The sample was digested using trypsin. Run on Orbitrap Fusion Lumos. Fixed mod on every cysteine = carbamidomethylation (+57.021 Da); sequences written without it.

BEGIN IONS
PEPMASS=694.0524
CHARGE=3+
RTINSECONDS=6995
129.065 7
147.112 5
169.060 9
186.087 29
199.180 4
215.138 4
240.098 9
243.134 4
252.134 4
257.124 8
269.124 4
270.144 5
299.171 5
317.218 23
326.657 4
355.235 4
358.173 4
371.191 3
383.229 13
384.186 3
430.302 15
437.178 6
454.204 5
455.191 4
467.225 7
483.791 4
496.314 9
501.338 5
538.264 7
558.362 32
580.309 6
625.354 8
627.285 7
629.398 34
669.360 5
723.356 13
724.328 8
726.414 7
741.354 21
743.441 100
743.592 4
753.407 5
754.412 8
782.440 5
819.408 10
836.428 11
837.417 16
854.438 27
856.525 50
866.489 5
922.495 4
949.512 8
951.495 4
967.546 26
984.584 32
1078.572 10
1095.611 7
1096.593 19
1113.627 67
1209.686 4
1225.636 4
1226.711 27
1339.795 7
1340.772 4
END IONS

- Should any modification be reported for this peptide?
  None to report.

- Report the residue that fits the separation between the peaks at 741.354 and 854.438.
  It works out to 113.084, which fits leucine or isoleucine (L/I) (residue mass 113.084).

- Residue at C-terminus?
  Lysine [K].

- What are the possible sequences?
  * GQATNPTALIEQINAGAIGLK (very high, 99%)

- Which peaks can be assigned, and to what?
  129.07 [internal AG]; 147.11 [y1]; 169.06 [b2-17]; 186.09 [b2]; 215.14 [internal IE-28]; 240.10 [b3-17]; 243.13 [internal IE]; 252.13 [internal PTA-18]; 257.12 [b3]; 270.14 [internal PTA]; 299.17 [internal INA]; 317.22 [y3]; 355.24 [internal AIGL]; 358.17 [b4]; 371.19 [internal IEQ]; 383.23 [internal PTAL]; 384.19 [internal ATNP]; 430.30 [y4]; 454.20 [b5-18]; 455.19 [b5-17]; 496.31 [internal PTALI]; 501.34 [y5]; 558.36 [y6]; 625.35 [internal PTALIE]; 629.40 [y7]; 724.33 [b8-17]; 726.41 [y8-17]; 741.35 [b8]; 743.44 [y8]; 836.43 [b9-18]; 837.42 [b9-17]; 854.44 [b9]; 856.53 [y9]; 949.51 [b10-18]; 984.58 [y10]; 1095.61 [y11-18]; 1096.59 [y11-17]; 1113.63 [y11]; 1209.69 [y12-17]; 1226.71 [y12]; 1339.80 [y13]

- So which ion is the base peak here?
  The peak at m/z 743.441 is y8: the last 8 residues (NAGAIGLK), charge 1+.

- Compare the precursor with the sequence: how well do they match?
  m/z (calc) = 694.0514; error = +1.4 ppm.